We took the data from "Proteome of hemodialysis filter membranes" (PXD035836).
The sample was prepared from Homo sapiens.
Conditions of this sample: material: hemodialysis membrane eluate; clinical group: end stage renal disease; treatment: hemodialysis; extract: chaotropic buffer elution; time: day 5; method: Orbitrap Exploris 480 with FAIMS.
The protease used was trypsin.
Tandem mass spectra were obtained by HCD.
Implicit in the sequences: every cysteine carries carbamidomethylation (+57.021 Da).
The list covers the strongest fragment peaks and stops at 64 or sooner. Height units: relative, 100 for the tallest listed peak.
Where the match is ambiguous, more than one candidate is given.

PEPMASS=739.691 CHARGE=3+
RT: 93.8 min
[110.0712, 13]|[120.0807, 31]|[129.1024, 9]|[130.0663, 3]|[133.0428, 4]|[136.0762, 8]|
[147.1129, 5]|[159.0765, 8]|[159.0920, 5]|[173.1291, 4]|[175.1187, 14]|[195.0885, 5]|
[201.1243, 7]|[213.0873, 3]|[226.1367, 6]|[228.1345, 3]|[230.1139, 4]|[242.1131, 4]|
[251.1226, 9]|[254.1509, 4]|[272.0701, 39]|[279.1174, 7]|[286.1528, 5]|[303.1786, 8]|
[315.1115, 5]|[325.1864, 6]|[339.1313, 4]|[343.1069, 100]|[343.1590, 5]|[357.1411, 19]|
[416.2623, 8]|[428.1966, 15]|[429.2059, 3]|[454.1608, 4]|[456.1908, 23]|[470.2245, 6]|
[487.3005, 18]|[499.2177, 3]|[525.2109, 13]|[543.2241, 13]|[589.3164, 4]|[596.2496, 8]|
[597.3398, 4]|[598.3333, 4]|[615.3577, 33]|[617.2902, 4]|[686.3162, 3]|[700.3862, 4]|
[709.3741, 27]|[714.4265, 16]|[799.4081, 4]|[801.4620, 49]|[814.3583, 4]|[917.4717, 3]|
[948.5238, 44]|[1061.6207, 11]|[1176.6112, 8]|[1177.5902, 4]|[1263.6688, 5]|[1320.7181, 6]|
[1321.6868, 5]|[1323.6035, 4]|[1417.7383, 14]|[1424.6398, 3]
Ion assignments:
120.0807: imm(F)
133.0428: a1
159.0765: int. SA
173.1291: int. LS-CO
175.1187: y1
201.1243: int. LS
213.0873: int. DP
228.1345: int. VQ
230.1139: int. SAA
242.1131: int. PGS
272.0701: b2
286.1528: y2-NH3
303.1786: y2
315.1115: a3
343.1069: b3
357.1411: int. DPGS
416.2623: y3
428.1966: a4
456.1908: b4
470.2245: int. PGSDL
487.3005: y4
525.2109: b5-H2O
543.2241: b5
596.2496: b6-H2O
598.3333: y5-NH3
615.3577: y5
617.2902: int. PGSDLF
709.3741: y13 2+
714.4265: y6
801.4620: y7
948.5238: y8
1061.6207: y9
1263.6688: y11
1417.7383: y13
Proposed peptide: CQ(-nh3)ALSAADPGSDLFSVQALQR
Confidence in the match: likely
Observed mass: 2216.051 Da